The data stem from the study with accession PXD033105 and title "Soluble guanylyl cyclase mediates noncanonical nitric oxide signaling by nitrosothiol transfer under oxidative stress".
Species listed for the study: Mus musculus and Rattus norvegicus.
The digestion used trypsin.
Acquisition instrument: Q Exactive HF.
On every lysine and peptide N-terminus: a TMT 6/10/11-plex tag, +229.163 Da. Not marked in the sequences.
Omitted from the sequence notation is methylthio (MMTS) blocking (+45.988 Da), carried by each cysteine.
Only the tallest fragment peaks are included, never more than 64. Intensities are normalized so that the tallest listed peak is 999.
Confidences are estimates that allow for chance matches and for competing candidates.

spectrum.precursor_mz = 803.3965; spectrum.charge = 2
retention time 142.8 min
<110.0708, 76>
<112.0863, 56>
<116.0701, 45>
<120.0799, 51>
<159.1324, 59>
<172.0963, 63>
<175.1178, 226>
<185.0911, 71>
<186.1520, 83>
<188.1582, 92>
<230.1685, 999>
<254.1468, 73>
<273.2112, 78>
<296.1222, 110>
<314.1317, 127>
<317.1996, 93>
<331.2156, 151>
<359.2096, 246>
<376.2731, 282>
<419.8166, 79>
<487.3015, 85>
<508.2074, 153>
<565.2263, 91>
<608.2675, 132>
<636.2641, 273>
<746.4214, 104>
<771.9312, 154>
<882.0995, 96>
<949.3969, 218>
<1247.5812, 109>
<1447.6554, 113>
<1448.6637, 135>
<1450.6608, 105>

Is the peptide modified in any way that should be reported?
No, none.

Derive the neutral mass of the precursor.
It is 1604.778 Da, since (m/z − 1.00728) × 2 gives that value.

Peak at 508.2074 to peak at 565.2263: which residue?
The residue matching the gap of 57.0189 is glycine (G), residue mass 57.0215.

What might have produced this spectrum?
ECGAPSELLQQR - 99%

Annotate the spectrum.
175.1178 is y1 +R | 1247.5812 is y11 | 359.2096 is b1 +E | 508.2074 is b2 +C | 565.2263 is b3 +G | 636.2641 is b4 +A | 949.3969 is b7 +PSE | 331.2156 is a1 | 608.2675 is a4 | 296.1222 is int PSE-H2O | 314.1317 is int PSE | 112.0863 is immonium R-NH3 | 230.1685 is tag ion

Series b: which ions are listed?
b1, b2, b3, b4 and b7.

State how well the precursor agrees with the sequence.
That is an error of -4.3 ppm, since the calculated m/z is 803.4000.